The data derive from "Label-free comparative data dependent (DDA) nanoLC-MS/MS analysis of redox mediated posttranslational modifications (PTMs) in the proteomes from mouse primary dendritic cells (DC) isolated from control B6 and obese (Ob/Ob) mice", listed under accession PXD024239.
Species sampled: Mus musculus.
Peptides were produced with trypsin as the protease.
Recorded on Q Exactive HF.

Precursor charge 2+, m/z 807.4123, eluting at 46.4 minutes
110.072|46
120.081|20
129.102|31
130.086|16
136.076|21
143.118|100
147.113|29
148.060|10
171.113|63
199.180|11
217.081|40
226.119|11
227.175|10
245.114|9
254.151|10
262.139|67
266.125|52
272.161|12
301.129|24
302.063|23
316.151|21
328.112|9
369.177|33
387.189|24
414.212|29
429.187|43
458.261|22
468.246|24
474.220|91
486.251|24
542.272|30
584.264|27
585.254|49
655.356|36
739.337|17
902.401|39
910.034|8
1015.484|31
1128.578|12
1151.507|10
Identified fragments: 110.07: Imm-H, 129.10: y1-H2O, 130.09: y1-NH3, 136.08: Imm-Y, 143.12: a2, 147.11: y1, 171.11: b2, 199.18: internal-IL-CO, 217.08: internal-TD, 226.12: internal-QP, 227.18: internal-IL, 245.11: y2-NH3, 254.15: b3-H2O, 262.14: y2, 266.13: internal-HQ, 272.16: b3, 301.13: internal-YH, 316.15: internal-TDV, 328.11: internal-PDD, 369.18: b4-H2O, 387.19: b4, 414.21: internal-LYH, 429.19: internal-YHQ, 458.26: a5, 468.25: b5-H2O, 474.22: y4, 486.25: b5, 542.27: internal-LYHQ, 584.26: y5-H2O, 585.25: y5-NH3, 739.34: y6, 902.40: y7, 1015.48: y8, 1128.58: y9
Likeliest peptide: GLTDVILYHQPDDK (prob. 99%)
Modified residues: none | Formula: C72H112N18O24 | Calculated mass: 1612.8097 Da | Precursor error: +0.2 ppm | Share of listed intensity explained: 91% | Cleavages seen: 10 of 13 | Protein match: Heterogeneous nuclear ribonucleoprotein Q (Syncrip, Q7TMK9) | Residues: 269-282 | Observed mass: 1612.810 Da | Residues whose order the peaks leave open: G1-L2, H9-Q10, P11-D12